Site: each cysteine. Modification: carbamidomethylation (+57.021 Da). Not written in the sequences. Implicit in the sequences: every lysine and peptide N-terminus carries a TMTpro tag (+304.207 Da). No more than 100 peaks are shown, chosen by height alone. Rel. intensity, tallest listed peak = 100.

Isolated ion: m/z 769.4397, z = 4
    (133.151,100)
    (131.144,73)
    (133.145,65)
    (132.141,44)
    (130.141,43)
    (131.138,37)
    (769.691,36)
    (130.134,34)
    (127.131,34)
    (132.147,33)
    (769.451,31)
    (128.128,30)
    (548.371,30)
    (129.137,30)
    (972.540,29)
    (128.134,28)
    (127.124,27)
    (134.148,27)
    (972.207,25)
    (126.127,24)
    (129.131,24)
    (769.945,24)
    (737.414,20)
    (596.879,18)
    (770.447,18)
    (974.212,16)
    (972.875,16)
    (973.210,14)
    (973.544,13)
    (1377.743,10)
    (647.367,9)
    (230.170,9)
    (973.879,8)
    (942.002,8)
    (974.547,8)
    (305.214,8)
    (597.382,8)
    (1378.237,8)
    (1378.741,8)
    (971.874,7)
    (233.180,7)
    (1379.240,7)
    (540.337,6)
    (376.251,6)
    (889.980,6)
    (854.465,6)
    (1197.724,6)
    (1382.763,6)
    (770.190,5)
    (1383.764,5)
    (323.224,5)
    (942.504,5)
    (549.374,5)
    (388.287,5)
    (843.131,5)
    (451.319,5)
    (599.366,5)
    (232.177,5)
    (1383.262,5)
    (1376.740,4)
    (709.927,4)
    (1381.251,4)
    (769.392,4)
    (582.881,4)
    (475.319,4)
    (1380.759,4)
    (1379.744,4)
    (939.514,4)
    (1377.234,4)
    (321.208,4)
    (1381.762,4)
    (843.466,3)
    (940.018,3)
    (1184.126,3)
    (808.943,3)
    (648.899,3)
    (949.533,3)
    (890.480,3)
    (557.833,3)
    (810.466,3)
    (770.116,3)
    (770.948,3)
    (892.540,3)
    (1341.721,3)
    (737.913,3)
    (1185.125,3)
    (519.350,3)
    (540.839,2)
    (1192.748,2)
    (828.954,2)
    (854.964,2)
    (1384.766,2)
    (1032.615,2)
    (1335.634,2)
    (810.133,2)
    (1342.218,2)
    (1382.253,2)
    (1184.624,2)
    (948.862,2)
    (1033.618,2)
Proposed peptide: AVGDKLPECEAVCGKPK
Confidence: 99%
Alternatives: none
Molecular formula: C110[13C]28H232N26[15N]8O38S2
Mass error: -3.7 ppm
Intensity explained: 66%
Bond coverage: 12 of 16
Measured neutral mass: 3073.730 Da
Stretches of unproven order: G3-D4, P7-E8, C9-E10, G14-K15
What each peak is: 451.319: y1 | 548.371: y2 | 519.350: y4^2+ | 1197.724: y5 | 599.366: y5^2+ | 648.899: y6^2+ | 828.954: y9^2+ | 942.002: y11^2+ | 810.133: y13^3+ | 376.251: b1 | 475.319: b2 | 647.367: b4 | 540.337: b5^2+ | 1192.748: b6 | 596.879: b6^2+ | 709.927: b8^2+ | 854.465: b10^2+ | 889.980: b11^2+ | 939.514: b12^2+ | 843.131: b15^3+ | 305.214: tag ion | 126.127: reporter | 127.124: reporter | 127.131: reporter | 128.128: reporter | 128.134: reporter | 129.131: reporter | 129.137: reporter | 130.134: reporter | 130.141: reporter | 131.138: reporter | 131.144: reporter | 132.141: reporter | 132.147: reporter | 133.145: reporter | 133.151: reporter | 134.148: reporter | 540.839: b5^2+ iso1 | 549.374: y2 iso1 | 597.382: b6^2+ iso1 | 810.466: y13^3+ iso1 | 843.466: b15^3+ iso1 | 854.964: b10^2+ iso1 | 890.480: b11^2+ iso1 | 940.018: b12^2+ iso1 | 942.504: y11^2+ iso1

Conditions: Organism: Homo sapiens. The digestion used trypsin. Precursors were fragmented using HCD; instrument: Orbitrap Exploris 480.